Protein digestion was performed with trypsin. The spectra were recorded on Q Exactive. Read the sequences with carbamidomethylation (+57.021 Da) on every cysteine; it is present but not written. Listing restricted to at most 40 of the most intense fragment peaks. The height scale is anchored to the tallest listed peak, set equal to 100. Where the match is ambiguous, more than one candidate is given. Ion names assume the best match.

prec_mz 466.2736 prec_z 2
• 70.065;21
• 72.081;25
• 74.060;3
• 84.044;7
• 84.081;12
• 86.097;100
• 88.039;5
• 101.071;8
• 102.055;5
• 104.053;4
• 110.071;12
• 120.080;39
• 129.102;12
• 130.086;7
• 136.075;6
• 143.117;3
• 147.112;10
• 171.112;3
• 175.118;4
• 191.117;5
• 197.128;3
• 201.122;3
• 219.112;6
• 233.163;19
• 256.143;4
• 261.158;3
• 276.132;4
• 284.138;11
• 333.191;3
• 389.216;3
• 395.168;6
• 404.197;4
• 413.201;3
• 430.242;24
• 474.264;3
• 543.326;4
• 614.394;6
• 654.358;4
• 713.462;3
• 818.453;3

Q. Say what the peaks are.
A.
147.112 y1 +K
333.191 y2 +W
430.242 y3 +P
543.326 y4 +I
818.453 y6 +FQ
261.158 b2 +LF
389.216 b3 +Q
129.102 y1-H2O
130.086 y1-NH3
654.358 y5-NH3
233.163 a2
256.143 int(PW-CO)
276.132 int(FQ)
284.138 int(PW)
70.065 imm(P)
84.044 imm(Q-NH3)
84.081 imm(K-NH3)
86.097 imm(L/I)
101.071 imm(Q)
120.080 imm(F)

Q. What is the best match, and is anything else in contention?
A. LFQIPWK
Estimated probability: 90%
Also possible: IFQIPWK (10%)